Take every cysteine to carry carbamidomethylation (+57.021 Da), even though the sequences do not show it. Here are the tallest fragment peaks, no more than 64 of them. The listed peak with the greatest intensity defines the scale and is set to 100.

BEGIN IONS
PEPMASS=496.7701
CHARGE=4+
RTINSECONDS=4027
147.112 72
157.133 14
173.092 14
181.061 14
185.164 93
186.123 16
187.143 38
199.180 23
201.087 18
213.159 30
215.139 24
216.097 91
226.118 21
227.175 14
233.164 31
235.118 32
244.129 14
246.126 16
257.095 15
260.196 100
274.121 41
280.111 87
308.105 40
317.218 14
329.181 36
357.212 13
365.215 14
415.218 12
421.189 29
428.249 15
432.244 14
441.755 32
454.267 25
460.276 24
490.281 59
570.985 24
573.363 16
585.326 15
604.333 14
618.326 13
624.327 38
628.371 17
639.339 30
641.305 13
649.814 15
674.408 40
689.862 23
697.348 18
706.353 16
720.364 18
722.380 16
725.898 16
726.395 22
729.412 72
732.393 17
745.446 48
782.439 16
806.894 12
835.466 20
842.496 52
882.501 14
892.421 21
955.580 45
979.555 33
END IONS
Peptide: LCFLDKVEPHATIAEIK - firm, 99%
Mods: only the fixed ones | Elemental formula: C90H146N22O26S | Error: +0.7 ppm | Intensity explained: 40% | Bond coverage: 13 of 16 | Source protein: Very-long-chain enoyl-CoA reductase (TECR, Q9NZ01) | Protein positions: 17-33 | Measured neutral mass: 1983.051 Da | Stretches of unproven order: D5-K6, V7-E8, A14-E15
Marked peaks:
y1: 147.112
a2: 246.126
y2: 260.196
b2: 274.121
int. LDK: 357.212
int. TIAE: 415.218
b3: 421.189
y8++: 441.755
int. KVEP: 454.267
y4: 460.276
y9++: 490.281
y15+++: 570.985
y5: 573.363
y11++: 604.333
y16+++: 624.327
y6: 674.408
b12-H2O++: 697.348
b12++: 706.353
y13++: 725.898
y13++ iso1: 726.395
y7: 745.446
y14++: 782.439
y8: 882.501
y9: 979.555

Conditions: Sampled organism(s): Homo sapiens. Sample details: strain: RPTEC/TERT1; material: renal proximal tubular epithelial cells; genotype: APEX2 only; extract: streptavidin enrichment of biotinylated proteins. Digested with trypsin. The data come from Q Exactive.